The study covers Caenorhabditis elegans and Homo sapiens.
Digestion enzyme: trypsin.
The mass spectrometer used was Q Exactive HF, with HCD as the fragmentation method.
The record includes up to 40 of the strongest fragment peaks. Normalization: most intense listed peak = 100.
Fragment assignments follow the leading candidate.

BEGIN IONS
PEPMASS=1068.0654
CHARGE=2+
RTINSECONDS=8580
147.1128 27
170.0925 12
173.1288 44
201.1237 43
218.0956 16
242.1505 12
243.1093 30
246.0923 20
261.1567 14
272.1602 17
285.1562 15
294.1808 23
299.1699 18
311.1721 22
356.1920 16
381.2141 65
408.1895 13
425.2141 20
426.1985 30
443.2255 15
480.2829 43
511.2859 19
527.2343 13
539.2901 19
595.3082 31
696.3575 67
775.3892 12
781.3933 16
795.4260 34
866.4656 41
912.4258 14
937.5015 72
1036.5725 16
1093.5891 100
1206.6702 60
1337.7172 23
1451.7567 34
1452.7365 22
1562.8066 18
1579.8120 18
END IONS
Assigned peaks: y1 = 147.11, a2 = 173.13, b2 = 201.12, int. NM-CO = 218.10, int. LQ = 242.15, int. QN = 243.11, int. NM = 246.09, b3 = 272.16, int. NGL = 285.16, y2 = 294.18, int. LAN = 299.17, int. LQN = 356.19, y3 = 381.21, b5-H2O = 425.21, b5-NH3 = 426.20, b5 = 443.23, y4 = 480.28, y5 = 595.31, y6 = 696.36, y7 = 795.43, y8 = 866.47, b9-NH3 = 912.43, y9 = 937.50, y10 = 1036.57, y11 = 1093.59, y12 = 1206.67, y13 = 1337.72, y14 = 1451.76, y15 = 1579.81
Candidate peptides:
  SLANGLQNMLGVAAVTDVSFK (very high)
Mods: none
Molecular formula: C93H155N25O30S
Monoisotopic mass: 2134.1092 Da
Mass error: +3.3 ppm
Measured neutral mass: 2134.116 Da
Cleavage: one end was not made by the enzyme